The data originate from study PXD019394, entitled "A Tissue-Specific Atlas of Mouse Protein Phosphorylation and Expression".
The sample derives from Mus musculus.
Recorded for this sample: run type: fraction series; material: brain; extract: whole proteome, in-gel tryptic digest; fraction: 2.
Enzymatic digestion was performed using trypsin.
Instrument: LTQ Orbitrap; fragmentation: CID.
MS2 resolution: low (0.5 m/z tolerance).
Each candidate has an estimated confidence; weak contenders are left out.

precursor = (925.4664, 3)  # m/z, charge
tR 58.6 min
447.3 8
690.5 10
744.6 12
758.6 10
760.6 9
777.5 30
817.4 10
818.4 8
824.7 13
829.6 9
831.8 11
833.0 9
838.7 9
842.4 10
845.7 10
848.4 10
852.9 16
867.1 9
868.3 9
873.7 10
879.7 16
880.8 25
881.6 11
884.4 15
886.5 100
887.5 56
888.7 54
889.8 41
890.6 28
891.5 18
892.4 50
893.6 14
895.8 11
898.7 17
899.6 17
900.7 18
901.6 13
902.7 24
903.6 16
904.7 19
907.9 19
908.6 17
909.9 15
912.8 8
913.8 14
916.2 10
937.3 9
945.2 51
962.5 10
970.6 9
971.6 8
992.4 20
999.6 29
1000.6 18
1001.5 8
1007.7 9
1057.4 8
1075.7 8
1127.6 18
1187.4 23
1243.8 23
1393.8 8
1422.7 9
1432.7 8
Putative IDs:
- RVEM[Oxidation]LLAANLQSSM[Oxidation]AQLPEEELNR, confident
Formula: C115H196N34O41S2 | Monoisotopic mass: 2773.3739 Da | Precursor mass error: +1.3 ppm | Intensity explained: 34% | Bonds covered: 8 of 23 | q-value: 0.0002 | From protein: Huntingtin (Htt, P42859) | Organism: Mus musculus | Order taken from the database: R1-L6, N9-Q11, S13-Q16, P18-L22, N23-R24
Ion assignments:
447.3 8 = ?
690.5 10 = ?
744.6 12 = ?
758.6 10 = b6
760.6 9 = y13^2
777.5 30 = ?
817.4 10 = ?
818.4 8 = ?
824.7 13 = b15^2 or y14^2
829.6 9 = b7
831.8 11 = ?
833.0 9 = ?
838.7 9 = ?
842.4 10 = ?
845.7 10 = ?
848.4 10 = ?
852.9 16 = ?
867.1 9 = ?
868.3 9 = ?
873.7 10 = ?
879.7 16 = b16-H2O^2
880.8 25 = ?
881.6 11 = ?
884.4 15 = ?
886.5 100 = y7
887.5 56 = y7 13C
888.7 54 = ?
889.8 41 = ?
890.6 28 = ?
891.5 18 = ?
892.4 50 = ?
893.6 14 = ?
895.8 11 = ?
898.7 17 = ?
899.6 17 = ?
900.7 18 = b8
901.6 13 = b8 13C
902.7 24 = ?
903.6 16 = ?
904.7 19 = ?
907.9 19 = ?
908.6 17 = ?
909.9 15 = ?
912.8 8 = ?
913.8 14 = ?
916.2 10 = ?
937.3 9 = ?
945.2 51 = b17^2
962.5 10 = ?
970.6 9 = ?
971.6 8 = ?
992.4 20 = ?
999.6 29 = y8
1000.6 18 = y8 13C
1001.5 8 = ?
1007.7 9 = ?
1057.4 8 = ?
1075.7 8 = ?
1127.6 18 = y9 or b10
1187.4 23 = ?
1243.8 23 = b22^2
1393.8 8 = ?
1422.7 9 = ?
1432.7 8 = y12